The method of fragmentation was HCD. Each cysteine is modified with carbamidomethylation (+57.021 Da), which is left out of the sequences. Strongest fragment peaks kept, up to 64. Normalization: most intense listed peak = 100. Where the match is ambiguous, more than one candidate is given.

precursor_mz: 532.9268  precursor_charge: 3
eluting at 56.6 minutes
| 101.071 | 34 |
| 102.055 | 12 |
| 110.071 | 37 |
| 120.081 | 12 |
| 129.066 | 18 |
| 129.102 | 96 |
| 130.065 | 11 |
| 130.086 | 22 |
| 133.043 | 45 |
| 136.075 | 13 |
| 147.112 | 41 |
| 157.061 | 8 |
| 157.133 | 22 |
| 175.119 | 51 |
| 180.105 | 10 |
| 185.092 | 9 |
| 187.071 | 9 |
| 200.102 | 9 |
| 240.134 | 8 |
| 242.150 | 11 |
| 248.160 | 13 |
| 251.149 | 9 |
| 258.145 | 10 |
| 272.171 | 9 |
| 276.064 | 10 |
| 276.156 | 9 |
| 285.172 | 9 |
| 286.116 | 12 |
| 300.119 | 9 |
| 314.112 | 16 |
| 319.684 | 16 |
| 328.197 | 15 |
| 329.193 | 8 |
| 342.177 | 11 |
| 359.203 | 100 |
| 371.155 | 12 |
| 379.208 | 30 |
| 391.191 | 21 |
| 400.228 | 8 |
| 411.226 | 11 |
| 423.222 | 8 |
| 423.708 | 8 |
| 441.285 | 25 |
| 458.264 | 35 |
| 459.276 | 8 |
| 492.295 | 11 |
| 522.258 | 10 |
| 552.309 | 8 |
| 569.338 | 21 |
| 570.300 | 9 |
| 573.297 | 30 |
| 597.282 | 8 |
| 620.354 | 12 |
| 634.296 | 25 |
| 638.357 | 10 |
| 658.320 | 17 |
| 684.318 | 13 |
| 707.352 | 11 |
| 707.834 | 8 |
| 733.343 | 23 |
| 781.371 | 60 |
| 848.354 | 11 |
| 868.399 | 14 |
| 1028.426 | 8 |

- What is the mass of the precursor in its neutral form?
  Using (m/z − 1.00728) × 3, the mass is 1595.759 Da.

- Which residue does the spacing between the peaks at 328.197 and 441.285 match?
  Measured gap 113.088 versus residue mass 113.084: a match to leucine or isoleucine (L/I).

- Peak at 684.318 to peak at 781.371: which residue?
  The observed gap, 97.053, agrees with the residue mass of proline (P), 97.053.

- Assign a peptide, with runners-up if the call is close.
  KAGALQCSPSDAYTK (confidence 99%)

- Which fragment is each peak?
  - 101.071: Q immonium
- 120.081: b3-H2O 2+
- 129.102: y1-H2O
- 130.086: y1-NH3
- 133.043: C(cam) immonium
- 136.075: Y immonium
- 147.112: y1
- 200.102: AGA internal
- 240.134: b3-NH3
- 242.150: GAL internal
- 248.160: y2
- 285.172: b6 2+
- 300.119: PSD internal
- 328.197: b4
- 371.155: PSDA internal
- 391.191: y7 2+
- 411.226: y3
- 441.285: b5
- 552.309: b6-NH3
- 569.338: b6
- 597.282: y5
- 684.318: y6
- 781.371: y7
- 868.399: y8
- 1028.426: y9